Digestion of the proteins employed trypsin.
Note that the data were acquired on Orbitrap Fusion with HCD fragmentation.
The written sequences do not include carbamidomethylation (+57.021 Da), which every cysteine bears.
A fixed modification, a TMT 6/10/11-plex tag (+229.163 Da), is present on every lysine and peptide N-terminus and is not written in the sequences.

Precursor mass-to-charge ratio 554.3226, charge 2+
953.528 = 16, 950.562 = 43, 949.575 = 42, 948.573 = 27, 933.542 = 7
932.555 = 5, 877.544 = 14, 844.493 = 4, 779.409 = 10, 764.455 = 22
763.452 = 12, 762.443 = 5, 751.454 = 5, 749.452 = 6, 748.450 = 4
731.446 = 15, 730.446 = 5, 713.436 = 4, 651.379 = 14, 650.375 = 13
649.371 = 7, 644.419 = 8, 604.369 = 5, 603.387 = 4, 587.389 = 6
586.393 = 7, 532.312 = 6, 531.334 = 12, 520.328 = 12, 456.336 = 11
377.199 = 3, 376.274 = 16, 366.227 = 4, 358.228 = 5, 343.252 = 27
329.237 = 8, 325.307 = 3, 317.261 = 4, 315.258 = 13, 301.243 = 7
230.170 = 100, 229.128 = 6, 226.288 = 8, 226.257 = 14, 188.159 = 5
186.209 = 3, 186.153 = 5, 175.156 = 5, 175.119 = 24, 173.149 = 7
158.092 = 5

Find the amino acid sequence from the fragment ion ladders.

The precursor has m/z 554.3226 and charge 2+, which gives a neutral mass of 1106.631 Da.

y ions read from the C-terminal end; the starting point is water plus a proton (19.018):
y1 175.119: +156.101 = R
y3 377.199: +202.080 = perhaps A + M, or T + T (order unknown)
y(n) 779.409: +402.210 = an unassigned stretch
Last y -> MH+ (whole peptide): 328.23 = V with the terminal +229.16

b series, read from the N-terminus, starting from a proton (1.007):
b1 329.237: +328.230 = V with the terminal +229.16
b3 531.334: +202.097 = perhaps A + M, or T + T (order unknown)
b4 644.419: +113.085 = L/I
b5 731.446: +87.027 = S
b7 933.542: +202.096 = perhaps A + M, or T + T (order unknown)
End of the b ladder to MH+ - H2O: 156.09 = R

These steps get as far as V{202.097}LS{202.096}R, leaving the gaps open. L = Leu or Ile.

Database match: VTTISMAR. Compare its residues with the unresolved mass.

TT weighs 202.095, for the gap of 202.097.
MA weighs 202.078, for the gap of 202.096.
Peptide mass: 1106.632 Da (calculated).

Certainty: 90%
Fragment assignments:
mz,ion
158.09,y1-17
175.12,y1
229.13,y2-17
230.17,intact tag
301.24,a1
329.24,b1
377.20,y3
531.33,b3
644.42,b4
713.44,b5-18
731.45,b5
779.41,y7
844.49,b6-18
933.54,b7